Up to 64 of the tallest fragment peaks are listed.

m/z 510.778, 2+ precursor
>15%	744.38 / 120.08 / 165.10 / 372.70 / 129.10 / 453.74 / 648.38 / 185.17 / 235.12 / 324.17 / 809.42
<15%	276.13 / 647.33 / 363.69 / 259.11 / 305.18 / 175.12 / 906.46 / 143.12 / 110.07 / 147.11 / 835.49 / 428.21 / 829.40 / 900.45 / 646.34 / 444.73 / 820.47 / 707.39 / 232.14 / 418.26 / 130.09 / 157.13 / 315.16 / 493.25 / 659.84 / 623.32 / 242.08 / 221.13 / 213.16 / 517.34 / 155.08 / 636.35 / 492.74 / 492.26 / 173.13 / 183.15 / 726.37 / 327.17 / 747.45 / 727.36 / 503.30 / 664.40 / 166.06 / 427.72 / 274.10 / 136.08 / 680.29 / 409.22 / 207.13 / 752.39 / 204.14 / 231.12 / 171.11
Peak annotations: 129.10 = y1-H2O | 130.09 = y1-NH3 | 147.11 = y1 | 204.14 = y2 | 274.10 = b3 | 305.18 = y3 | 517.34 = y5 | 648.38 = y6 | 747.45 = y7
Plausible peptides:
1) GDTVMVITGK: highly likely, 90%
Molecular formula: C43H77N11O15S
Share of listed intensity explained: 13%
Source protein: Large ribosomal subunit protein uL24 (rplX, A0A8S0WEI2)
Residues the ladder does not order: G1-T3, V6-I7

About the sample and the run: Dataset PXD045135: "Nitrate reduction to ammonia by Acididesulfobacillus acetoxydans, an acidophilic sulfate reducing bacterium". The sample was taken from Acididesulfobacillus acetoxydans. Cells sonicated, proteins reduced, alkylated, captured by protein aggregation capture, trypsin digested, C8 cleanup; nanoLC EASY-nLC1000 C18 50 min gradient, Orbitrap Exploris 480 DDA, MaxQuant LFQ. Sample conditions: strain: DSM 29876; material: cells; medium: anoxic basal medium with glycerol and yeast extract; time: mid-exponential phase; treatment: nitrate as electron acceptor (20 mM nitrate). The protease here was trypsin. MS/MS on Orbitrap Exploris 480, fragmentation by HCD.